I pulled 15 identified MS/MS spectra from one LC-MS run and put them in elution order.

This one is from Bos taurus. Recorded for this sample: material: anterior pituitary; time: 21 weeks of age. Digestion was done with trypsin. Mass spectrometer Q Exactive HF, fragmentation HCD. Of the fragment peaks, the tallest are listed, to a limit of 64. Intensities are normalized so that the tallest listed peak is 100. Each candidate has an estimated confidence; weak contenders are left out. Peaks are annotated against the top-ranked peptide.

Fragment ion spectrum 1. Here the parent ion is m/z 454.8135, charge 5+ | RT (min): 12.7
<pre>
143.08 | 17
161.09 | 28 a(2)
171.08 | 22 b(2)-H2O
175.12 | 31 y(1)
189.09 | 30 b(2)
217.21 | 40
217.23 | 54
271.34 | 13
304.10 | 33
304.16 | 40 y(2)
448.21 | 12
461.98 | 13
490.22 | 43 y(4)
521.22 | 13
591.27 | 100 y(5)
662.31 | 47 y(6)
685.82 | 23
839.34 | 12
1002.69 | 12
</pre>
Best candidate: TSEDEPRRSEGVQHATGEER (0.90)
Modifications: none
Chemical formula: C89H144N32O38
Precursor error: -0.4 ppm
Cleavages seen: 6 of 19
From protein: Craniofacial development protein 2 (CFDP2, O02751)
Residues: 185-204
Order taken from the database: T1-S2, E3-H14, G17-E18

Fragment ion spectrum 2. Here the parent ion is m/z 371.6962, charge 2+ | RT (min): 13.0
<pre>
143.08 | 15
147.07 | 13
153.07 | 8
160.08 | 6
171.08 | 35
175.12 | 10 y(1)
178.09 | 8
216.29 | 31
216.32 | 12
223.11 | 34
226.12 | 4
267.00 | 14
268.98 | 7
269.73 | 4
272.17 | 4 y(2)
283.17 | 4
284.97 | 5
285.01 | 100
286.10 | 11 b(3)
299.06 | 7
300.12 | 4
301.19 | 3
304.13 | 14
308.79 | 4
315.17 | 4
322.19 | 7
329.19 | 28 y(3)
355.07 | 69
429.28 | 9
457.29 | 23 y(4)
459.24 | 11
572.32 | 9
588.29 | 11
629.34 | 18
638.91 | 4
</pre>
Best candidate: (+42.01)-EGGKGPR (0.90)
Modifications: acetylation on the N-terminus
Chemical formula: C30H51N11O11
Precursor error: +1.2 ppm
Cleavages seen: 4 of 6
From protein: Inhibitor of growth protein (ING1, A0A3Q1LN25)
Residues: 2-8
Order taken from the database: E1-G3

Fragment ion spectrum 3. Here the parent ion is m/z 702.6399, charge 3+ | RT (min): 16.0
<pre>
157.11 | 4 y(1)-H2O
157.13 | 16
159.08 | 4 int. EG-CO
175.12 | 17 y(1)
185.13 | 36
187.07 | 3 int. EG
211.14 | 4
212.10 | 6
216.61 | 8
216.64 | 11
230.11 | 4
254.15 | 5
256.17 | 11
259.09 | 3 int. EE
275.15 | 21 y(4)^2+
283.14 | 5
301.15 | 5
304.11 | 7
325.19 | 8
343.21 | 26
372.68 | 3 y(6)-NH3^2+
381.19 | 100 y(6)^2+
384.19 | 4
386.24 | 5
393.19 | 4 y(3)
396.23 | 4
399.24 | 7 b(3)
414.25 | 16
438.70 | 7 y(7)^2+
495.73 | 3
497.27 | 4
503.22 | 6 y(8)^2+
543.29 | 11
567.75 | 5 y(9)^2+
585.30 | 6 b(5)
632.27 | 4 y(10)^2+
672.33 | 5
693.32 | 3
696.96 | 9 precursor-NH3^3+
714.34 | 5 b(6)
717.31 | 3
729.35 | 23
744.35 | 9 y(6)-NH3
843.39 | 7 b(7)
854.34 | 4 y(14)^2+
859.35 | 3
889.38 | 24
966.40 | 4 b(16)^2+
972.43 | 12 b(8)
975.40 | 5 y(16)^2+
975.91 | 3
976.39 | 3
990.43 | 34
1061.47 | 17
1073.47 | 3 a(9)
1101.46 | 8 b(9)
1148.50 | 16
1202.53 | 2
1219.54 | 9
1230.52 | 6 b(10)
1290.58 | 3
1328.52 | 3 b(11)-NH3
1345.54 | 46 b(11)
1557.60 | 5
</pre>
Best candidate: RLEGEEEEEEDPDRSMR (0.99)
Modifications: none
Chemical formula: C82H132N26O37S
Precursor error: +0.5 ppm
Cleavages seen: 12 of 16
From protein: Chromogranin-A (CHGA, P05059)
Residues: 349-365
Order taken from the database: L2-E3, G4-E5, P12-D13, S15-M16
Likely also present: IAASATC(+57.02)GEEAPAR, 2+, precursor 702.33. Ions: b(2) 185.13, b(3) 256.17, y(3) 343.21, y(4) 414.25, y(5) 543.29, y(6) 672.33, y(7) 729.35, y(8) 889.38, y(9) 990.43, y(10) 1061.47, y(11) 1148.50, y(12) 1219.54, y(13) 1290.58

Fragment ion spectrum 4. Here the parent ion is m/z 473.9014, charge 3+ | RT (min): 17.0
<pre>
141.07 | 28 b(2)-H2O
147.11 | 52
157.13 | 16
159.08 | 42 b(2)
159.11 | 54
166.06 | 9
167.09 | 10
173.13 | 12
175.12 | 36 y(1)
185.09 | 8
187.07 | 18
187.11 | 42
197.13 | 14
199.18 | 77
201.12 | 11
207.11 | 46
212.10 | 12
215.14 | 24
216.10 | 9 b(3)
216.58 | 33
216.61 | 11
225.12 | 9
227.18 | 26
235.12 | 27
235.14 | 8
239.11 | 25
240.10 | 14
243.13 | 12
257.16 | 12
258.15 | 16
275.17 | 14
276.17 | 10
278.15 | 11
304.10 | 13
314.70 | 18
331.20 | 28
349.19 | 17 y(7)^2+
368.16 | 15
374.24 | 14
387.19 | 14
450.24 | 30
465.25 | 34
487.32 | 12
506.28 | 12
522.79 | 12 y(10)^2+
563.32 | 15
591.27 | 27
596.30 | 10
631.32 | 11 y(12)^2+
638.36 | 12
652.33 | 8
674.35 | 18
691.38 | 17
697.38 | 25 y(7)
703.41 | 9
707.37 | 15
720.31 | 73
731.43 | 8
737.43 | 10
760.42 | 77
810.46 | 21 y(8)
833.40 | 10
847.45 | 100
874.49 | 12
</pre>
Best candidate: SAGC(+57.02)PHLSGAHLGR (0.90)
Modifications: carbamidomethylation on C4
Chemical formula: C58H94N22O18S
Precursor error: -0.9 ppm
Cleavages seen: 6 of 13
From protein: Cystathionine beta-synthase (CBS, A0A3Q1LSY7)
Residues: 39-52
Order taken from the database: S1-A2, P5-H6, S8-G13
Likely also present: VSGSELVQK, 2+, precursor 473.76. Ions: y(1) 147.11, b(2) 187.11, y(2) 275.17, y(3) 374.24, y(4) 487.32, y(7) 760.42, y(8) 847.45

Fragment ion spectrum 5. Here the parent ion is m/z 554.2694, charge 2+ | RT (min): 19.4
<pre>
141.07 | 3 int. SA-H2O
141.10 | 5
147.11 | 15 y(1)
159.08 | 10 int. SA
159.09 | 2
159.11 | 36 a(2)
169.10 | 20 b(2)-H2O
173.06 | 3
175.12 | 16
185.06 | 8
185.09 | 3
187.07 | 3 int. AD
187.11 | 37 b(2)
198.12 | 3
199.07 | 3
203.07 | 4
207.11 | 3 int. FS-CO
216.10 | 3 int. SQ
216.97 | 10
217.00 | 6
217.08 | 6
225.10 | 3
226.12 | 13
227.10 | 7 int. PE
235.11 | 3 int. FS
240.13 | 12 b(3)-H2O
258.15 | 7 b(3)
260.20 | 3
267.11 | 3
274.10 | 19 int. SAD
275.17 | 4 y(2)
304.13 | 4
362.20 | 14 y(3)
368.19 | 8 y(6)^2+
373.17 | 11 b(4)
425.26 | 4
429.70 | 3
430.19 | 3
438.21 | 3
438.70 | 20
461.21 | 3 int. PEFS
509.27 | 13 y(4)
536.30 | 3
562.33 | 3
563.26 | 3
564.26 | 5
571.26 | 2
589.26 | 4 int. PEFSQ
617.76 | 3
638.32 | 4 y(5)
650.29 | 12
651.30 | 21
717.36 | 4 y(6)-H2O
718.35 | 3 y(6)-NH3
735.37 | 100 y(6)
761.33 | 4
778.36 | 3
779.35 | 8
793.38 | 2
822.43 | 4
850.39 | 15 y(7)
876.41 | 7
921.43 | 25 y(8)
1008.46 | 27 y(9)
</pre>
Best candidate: VSADPEFSQK (0.99)
Modifications: none
Chemical formula: C48H74N12O18
Precursor error: -0.1 ppm
Cleavages seen: 9 of 9
From protein: Uncharacterized protein (LOC782391, G3N1E7)
Residues: 190-199
Order taken from the database: none

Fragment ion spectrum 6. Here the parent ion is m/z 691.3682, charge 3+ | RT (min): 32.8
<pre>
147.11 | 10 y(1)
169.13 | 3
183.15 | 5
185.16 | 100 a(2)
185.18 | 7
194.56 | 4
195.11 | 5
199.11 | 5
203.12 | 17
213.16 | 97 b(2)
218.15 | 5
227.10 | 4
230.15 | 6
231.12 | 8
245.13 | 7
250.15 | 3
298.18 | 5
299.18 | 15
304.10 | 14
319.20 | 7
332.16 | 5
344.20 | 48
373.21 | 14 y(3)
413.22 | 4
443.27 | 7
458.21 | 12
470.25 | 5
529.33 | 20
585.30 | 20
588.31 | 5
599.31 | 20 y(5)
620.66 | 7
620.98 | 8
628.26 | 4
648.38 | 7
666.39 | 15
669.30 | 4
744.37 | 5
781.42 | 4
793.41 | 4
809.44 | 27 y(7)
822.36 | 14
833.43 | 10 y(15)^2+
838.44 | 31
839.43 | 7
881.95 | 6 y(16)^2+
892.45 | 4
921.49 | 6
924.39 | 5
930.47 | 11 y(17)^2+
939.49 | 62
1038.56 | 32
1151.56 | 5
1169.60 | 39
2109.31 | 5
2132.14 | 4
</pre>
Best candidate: VIPPPGQTEDTKPIPEPEK (0.90)
Modifications: none
Chemical formula: C93H150N22O31
Precursor error: -0.5 ppm
Cleavages seen: 7 of 18
From protein: Hypoxia up-regulated protein 1 (HYOU1, A0A3Q1MJM1)
Residues: 988-1006
Order taken from the database: V1-I2, P5-K12, P13-I14, P15-E16, P17-E18

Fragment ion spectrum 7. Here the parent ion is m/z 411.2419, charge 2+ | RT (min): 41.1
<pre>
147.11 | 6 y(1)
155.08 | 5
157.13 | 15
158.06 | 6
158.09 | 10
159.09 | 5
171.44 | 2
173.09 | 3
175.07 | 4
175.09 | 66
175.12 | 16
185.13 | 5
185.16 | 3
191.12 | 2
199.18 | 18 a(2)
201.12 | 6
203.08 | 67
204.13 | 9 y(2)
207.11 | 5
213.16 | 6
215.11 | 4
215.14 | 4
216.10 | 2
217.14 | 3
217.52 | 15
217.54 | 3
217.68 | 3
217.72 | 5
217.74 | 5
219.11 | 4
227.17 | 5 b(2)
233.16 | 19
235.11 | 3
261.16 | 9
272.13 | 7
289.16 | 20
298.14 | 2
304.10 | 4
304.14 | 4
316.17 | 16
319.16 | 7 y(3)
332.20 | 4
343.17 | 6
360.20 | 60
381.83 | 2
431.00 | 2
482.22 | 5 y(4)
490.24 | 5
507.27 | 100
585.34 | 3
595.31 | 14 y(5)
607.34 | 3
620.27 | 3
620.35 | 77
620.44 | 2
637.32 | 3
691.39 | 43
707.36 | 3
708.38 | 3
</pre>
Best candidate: LLLYDGK (0.90)
Modifications: none
Chemical formula: C39H64N8O11
Precursor error: -0.3 ppm
Cleavages seen: 5 of 6
Order taken from the database: none
Likely also present: MALFAGGR, 2+, precursor 411.72. Ions: y(1) 175.12, b(2) 203.08, y(3) 289.16, b(3) 316.17, y(4) 360.20, y(5) 507.27, y(6) 620.35, y(7) 691.39

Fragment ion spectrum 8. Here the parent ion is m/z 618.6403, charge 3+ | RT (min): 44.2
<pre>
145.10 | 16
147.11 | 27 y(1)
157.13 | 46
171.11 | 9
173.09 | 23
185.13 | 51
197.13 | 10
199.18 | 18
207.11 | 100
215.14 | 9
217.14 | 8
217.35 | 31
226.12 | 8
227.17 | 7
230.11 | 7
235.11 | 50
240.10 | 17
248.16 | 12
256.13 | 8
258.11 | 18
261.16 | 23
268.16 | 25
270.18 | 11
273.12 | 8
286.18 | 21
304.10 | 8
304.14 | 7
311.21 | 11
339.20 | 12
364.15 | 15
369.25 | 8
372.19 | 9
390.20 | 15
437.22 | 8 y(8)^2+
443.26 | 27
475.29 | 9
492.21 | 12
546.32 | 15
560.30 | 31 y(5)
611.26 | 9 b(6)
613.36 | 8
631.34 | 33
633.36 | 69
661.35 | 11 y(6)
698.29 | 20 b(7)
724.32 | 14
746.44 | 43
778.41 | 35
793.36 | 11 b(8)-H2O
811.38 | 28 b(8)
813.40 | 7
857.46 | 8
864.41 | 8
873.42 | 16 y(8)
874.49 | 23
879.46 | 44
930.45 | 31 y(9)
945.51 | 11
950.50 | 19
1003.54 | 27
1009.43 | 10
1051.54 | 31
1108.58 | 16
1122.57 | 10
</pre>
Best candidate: HMVGADSLIGPDTQVGEK (0.90)
Modifications: none
Chemical formula: C78H128N22O28S
Precursor error: +0.1 ppm
Cleavages seen: 8 of 17
From protein: Translation initiation factor eIF2B subunit gamma (EIF2B3, A5PJI7)
Residues: 351-368
Order taken from the database: H1-D6, P11-D12, Q14-E17
Likely also present: LATATFAGIENK, 2+, precursor 618.34. Ions: b(2) 185.13, y(2) 261.16, b(3) 286.18, y(3) 390.20, y(6) 631.34, y(7) 778.41, y(8) 879.46, y(9) 950.50, y(10) 1051.54

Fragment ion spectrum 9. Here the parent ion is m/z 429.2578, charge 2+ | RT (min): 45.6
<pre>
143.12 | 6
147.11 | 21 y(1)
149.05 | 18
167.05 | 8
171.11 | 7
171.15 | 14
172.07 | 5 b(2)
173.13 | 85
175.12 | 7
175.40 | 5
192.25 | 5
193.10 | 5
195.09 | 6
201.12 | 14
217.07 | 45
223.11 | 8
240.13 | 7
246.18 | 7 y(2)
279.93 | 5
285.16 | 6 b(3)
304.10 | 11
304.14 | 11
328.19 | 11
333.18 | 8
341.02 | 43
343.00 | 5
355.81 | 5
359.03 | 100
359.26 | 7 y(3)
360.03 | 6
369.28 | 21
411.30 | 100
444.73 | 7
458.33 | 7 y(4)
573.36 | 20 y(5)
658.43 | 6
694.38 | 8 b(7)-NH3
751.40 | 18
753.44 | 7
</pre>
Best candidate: NGLDVLVK (0.90)
Modifications: none
Chemical formula: C38H68N10O12
Precursor error: -0.9 ppm
Cleavages seen: 6 of 7
From protein: Mitochondrial 2-oxoglutarate/malate carrier protein (SLC25A11, P22292)
Residues: 261-268
Order taken from the database: N1-G2

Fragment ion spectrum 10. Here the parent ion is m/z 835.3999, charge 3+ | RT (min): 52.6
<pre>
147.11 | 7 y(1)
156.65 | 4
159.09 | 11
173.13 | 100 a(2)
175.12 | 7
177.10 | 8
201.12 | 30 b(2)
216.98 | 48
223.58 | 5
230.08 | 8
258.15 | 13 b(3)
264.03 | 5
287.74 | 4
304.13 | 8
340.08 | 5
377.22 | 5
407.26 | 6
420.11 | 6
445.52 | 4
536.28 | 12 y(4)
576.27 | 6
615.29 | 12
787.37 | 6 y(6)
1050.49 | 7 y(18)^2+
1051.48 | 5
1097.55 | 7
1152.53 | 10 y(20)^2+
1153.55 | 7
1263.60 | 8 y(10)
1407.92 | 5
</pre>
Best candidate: TVGFGTNNAEHIAYLEHNPYEK (0.90)
Modifications: none
Chemical formula: C112H162N30O36
Precursor error: +0.4 ppm
Cleavages seen: 7 of 21
From protein: Cell division cycle 5-like protein (CDC5L, Q2KJC1)
Residues: 602-623
Order taken from the database: T1-V2, G5-I12, A13-E16, H17-N18, P19-E21

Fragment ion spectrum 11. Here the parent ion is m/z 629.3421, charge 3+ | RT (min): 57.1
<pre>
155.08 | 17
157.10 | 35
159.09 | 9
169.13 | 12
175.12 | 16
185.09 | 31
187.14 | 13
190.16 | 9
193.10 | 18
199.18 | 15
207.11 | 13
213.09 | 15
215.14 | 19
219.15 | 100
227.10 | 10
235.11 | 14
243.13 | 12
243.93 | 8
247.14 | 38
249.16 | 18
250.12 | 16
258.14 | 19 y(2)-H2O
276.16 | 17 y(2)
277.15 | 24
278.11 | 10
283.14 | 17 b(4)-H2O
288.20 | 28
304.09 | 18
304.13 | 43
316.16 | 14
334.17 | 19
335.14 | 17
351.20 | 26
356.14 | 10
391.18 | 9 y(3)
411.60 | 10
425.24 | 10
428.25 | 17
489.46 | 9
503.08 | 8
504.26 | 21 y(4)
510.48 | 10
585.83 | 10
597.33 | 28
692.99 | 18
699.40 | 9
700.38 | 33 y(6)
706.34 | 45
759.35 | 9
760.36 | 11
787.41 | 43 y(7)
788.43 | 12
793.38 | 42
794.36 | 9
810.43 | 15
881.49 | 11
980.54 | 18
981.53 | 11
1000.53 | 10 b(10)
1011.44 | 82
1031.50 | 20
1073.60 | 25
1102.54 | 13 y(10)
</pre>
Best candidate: AGATLEIKDTVSPVLDEK (0.90)
Modifications: none
Chemical formula: C82H140N20O30
Precursor error: +0.0 ppm
Cleavages seen: 7 of 17
From protein: Microtubule associated protein 1B (MAP1B, A0A3Q1MTY6)
Residues: 1227-1244
Order taken from the database: A1-K8, D9-T10, P13-V14, E17-K18

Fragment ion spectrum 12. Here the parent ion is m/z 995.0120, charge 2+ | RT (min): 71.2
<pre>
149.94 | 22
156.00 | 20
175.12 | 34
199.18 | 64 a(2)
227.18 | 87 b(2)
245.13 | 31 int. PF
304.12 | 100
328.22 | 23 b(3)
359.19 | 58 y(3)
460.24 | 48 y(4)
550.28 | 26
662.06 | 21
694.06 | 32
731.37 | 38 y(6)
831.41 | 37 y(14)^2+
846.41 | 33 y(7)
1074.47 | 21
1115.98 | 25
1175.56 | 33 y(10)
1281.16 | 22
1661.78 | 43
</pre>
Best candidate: LITPFELTVEDRDTPDK (0.90)
Modifications: none
Chemical formula: C88H141N21O31
Precursor error: -0.4 ppm
Cleavages seen: 7 of 16
From protein: FRAS1-related extracellular matrix protein 2 (FREM2, F1MFH3)
Residues: 1550-1566
Order taken from the database: P4-L7, T8-E10, R12-D13, P15-K17

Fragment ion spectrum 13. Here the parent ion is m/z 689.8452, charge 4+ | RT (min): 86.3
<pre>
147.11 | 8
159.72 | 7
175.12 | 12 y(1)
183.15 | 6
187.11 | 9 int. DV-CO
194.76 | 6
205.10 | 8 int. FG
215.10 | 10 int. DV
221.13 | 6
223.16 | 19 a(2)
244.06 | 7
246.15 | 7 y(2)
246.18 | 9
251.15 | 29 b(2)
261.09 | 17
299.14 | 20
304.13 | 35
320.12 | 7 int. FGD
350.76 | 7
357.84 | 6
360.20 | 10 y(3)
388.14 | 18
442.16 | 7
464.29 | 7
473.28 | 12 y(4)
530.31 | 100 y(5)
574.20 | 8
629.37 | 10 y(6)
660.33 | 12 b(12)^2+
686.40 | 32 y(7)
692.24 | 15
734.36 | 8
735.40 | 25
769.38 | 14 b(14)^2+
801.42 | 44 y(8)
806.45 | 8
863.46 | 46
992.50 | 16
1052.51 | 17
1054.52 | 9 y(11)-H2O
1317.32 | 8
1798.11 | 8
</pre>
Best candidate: HLVGGERDPMNLFAFGDVDGVGINAR (0.90)
Modifications: none
Chemical formula: C120H186N36O37S
Precursor error: +0.6 ppm
Cleavages seen: 11 of 25
From protein: NHL repeat-containing protein 2 (NHLRC2, A4IF69)
Residues: 448-473
Order taken from the database: H1-L2, V3-L12, F13-A14, F15-V18

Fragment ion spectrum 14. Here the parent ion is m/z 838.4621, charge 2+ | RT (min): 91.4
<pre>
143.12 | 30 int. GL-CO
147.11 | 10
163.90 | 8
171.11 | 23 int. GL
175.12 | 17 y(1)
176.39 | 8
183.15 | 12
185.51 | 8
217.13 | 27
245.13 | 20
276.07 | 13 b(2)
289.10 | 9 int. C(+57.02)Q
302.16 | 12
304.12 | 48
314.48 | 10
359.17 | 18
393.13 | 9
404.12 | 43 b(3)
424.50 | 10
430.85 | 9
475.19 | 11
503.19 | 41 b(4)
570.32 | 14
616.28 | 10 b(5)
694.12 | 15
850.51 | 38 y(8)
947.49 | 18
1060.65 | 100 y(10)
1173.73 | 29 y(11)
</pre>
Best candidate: DC(+57.02)QVLPLPPGLPLTR (0.90)
Modifications: carbamidomethylation on C2
Chemical formula: C75H126N20O21S
Precursor error: -1.8 ppm
Cleavages seen: 6 of 14
From protein: Laminin subunit alpha-5 (LAMA5, A0A3Q1MA79)
Residues: 1231-1245
Order taken from the database: D1-C2, P6-L7, P8-T14

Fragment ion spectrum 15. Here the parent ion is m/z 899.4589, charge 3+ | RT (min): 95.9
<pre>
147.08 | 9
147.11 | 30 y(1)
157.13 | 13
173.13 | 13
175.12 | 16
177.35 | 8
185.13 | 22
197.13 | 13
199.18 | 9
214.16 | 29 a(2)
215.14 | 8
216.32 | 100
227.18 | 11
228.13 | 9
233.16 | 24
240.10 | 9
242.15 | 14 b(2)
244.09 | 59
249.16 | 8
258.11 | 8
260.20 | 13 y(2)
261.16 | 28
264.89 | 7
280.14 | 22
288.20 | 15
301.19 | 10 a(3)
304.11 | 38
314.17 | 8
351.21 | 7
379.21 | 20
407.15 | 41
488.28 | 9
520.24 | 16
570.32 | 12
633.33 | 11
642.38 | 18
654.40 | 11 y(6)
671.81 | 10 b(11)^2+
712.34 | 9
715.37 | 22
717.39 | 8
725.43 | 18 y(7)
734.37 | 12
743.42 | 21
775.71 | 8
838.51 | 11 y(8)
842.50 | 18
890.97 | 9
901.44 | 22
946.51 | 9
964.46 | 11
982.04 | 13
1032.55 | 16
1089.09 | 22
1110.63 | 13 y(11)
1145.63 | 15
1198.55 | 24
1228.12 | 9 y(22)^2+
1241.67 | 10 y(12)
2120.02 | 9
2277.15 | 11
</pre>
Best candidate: QLSEGWRPC(+57.02)EVLMSNALAHLSGLK (0.90)
Modifications: carbamidomethylation on C9
Chemical formula: C117H190N34O35S2
Precursor error: -0.9 ppm
Cleavages seen: 9 of 23
From protein: Lysosomal alpha-mannosidase (MAN2B1, Q29451)
Residues: 466-489
Order taken from the database: Q1-L2, S3-V11, S14-A16, H19-G22